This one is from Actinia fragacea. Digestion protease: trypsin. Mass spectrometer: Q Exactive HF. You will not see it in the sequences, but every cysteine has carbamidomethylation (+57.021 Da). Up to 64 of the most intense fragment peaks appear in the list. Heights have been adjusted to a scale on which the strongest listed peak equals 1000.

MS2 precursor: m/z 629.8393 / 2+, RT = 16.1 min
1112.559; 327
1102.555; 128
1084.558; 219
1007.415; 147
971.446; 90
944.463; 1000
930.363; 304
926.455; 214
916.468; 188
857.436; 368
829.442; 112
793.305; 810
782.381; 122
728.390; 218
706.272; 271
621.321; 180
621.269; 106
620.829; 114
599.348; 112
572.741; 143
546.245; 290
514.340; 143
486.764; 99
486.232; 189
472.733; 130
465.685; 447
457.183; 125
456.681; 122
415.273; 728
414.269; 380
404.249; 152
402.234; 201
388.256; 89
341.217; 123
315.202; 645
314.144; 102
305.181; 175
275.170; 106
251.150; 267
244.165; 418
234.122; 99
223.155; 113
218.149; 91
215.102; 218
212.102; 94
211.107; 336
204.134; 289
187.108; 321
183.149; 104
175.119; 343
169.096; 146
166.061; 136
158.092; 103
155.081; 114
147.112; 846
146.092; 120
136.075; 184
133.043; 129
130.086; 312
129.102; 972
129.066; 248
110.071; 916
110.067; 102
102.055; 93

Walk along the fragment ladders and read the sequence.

Since the precursor at m/z 629.8393 has charge 2+, its neutral mass is 1257.664 Da.

y fragments, read from the C-terminus, starting with one water and one proton (19.018):
y1 147.112: +128.094 = K
y2 218.149: +71.037 = A
y3 315.202: +97.053 = P
y4 402.234: +87.032 = S
y? 1102.555: +700.321 = residues left unassigned
Whole peptide (MH+) minus the last y ion: 156.12 = R

b ladder from the N-terminus, baseline proton = 1.007:
b? 599.348: +598.341 = residues left unassigned
b? 728.390: +129.042 = E
b? 857.436: +129.046 = E
b? 944.463: +87.027 = S
b? 1112.559: +168.096 = possibly A + P (order not shown)
Final b -> MH+ less water: 128.10 = K

The complement of y 1102.555 lies 442.22 from b 599.348: residues left unassigned

Reading, N- to C-terminus: R{442.22}EESPAK (unresolved stretches are given as masses).

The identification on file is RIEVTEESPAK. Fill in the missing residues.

442.22: IEVT, 442.243 by calculation
The whole peptide comes to 1257.656 Da, against 1257.664 measured.

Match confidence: probable, 90%
Assignments: imm. E (102.06), y1-H2O (129.10), y1-NH3 (130.09), y1 (147.11), y2 (218.15), y3 (315.20), y4 (402.23), b8^2+ (472.73), y9-H2O^2+ (486.23), b5 (599.35), parent-H2O^2+ (620.83), parent-NH3^2+ (621.32), b6 (728.39), a7 (829.44), b7 (857.44), a8 (916.47), b8-H2O (926.46), b8 (944.46), y10-H2O (1084.56), y10 (1102.56), b10 (1112.56)